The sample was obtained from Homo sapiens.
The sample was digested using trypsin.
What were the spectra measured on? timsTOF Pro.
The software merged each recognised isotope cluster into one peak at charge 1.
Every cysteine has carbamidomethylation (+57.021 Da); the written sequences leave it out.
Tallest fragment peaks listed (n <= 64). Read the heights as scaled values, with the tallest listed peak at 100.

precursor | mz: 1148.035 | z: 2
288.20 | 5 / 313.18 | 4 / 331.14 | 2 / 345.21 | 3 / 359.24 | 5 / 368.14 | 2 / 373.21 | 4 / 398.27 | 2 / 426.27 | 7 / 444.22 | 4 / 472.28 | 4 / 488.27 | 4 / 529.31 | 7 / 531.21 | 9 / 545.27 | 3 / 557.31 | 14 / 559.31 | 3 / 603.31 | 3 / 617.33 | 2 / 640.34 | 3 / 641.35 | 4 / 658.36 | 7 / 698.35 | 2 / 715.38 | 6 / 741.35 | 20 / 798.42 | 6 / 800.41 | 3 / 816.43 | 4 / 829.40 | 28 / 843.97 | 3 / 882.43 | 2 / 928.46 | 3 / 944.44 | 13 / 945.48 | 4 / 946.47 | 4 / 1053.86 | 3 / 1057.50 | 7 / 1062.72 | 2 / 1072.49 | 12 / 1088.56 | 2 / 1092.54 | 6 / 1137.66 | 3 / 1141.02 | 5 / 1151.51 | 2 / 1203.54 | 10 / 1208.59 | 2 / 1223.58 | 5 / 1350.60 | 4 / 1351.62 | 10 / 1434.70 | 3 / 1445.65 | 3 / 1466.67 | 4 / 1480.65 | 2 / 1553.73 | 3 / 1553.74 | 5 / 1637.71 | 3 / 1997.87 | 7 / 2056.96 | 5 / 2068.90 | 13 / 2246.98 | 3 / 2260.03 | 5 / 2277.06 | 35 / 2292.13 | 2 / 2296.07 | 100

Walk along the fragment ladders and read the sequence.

Charge 2+ and m/z 1148.035 put the neutral mass of the precursor at 2294.055 Da.

y series, C-terminal end first, starting from the mass of water plus a proton (19.018):
y2 288.20: +269.18 = a mass that would fit L/I + R
y3 359.24: +71.04 = A
y5 617.33: +258.09 = maybe E + E
y7 829.40: +212.07 = a mass that would fit D + P
y8 944.44: +115.04 = D
y9 1072.49: +128.05 = Q
y10 1203.54: +131.05 = M
y11 1350.60: +147.06 = F
y(n) 1637.71: +287.11 = a mass that would fit T + W
y(n) 1997.87: +360.16 = residues left unassigned
y(n) 2068.90: +71.03 = A
Gap between the last y ion and the whole peptide (MH+): 226.16 = maybe L/I + L/I

Stepping through the b ions from the N-terminus, beginning from a proton (1.007):
b(n) 426.27: +425.26 = residues left unassigned
b(n) 557.31: +131.04 = M
b(n) 658.36: +101.05 = T
b(n) 715.38: +57.02 = G
b(n) 816.43: +101.05 = T
b(n) 945.48: +129.05 = E
b(n) 1092.54: +147.06 = F
b(n) 1223.58: +131.04 = M
b(n) 1351.62: +128.04 = Q

Between the cleavages of b 426.27 and y 1997.87, by the precursor mass: 128.07 = Q

Result: [226.16]AQMTGTEFMQD[212.07][258.09]A[269.18], incomplete where a mass is shown.

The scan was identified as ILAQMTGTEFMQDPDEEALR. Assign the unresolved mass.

- IL: calculated 226.168, observed 226.16
- PD: calculated 212.080, observed 212.07
- EE: calculated 258.085, observed 258.09
- LR: calculated 269.185, observed 269.18
Total: 2294.056 Da calculated, 2294.055 Da from the precursor.

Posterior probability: 99%
Peaks accounted for: 829.40 is y7 | 557.31 is b5 | 2068.90 is y18 | 944.44 is y8 | 1072.49 is y9 | 1203.54 is y10 | 1351.62 is b12 | 1997.87 is y17 | 426.27 is b4 | 658.36 is b6 | 715.38 is b7 | 798.42 is b8-H2O | 1092.54 is b10 | 1223.58 is b11 | 359.24 is y3 | 288.20 is y2 | 1350.60 is y11 | 1466.67 is b13 | 816.43 is b8 | 945.48 is b9 | 928.46 is b9-NH3 | 1637.71 is y14 | 640.34 is b6-H2O | 698.35 is b7-NH3 | 617.33 is y5 | 398.27 is a4